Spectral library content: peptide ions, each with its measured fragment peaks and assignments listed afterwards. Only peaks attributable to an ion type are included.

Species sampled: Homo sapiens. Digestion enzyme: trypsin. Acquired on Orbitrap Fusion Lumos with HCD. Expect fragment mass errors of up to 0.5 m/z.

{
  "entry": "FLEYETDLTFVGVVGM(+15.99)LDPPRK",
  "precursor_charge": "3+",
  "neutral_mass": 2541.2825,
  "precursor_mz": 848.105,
  "data": [[233.14, 48, "a2"], [243.15, 4, "b2-18"], [249.27, 7, "y4^2"], [261.18, 27, "b2"], [390.24, 12, "b3"], [391.23, 4, "b3 iso1"], [497.31, 100, "y4"], [498.26, 29, "y4 iso1"], [612.37, 4, "y5"], [929.55, 13, "y8"], [930.66, 9, "y8 iso1"], [995.82, 5, "y18^2"], [1028.62, 11, "y9"], [1029.63, 6, "y9 iso1"], [1077.45, 9, "y19^2"], [1120.65, 7, "b20^2"], [1184.64, 19, "y11"], [1185.64, 14, "y11 iso1"], [1283.73, 8, "y12"], [1284.70, 5, "y12 iso1"], [1430.80, 6, "y13"]]
}
Posterior probability: 99%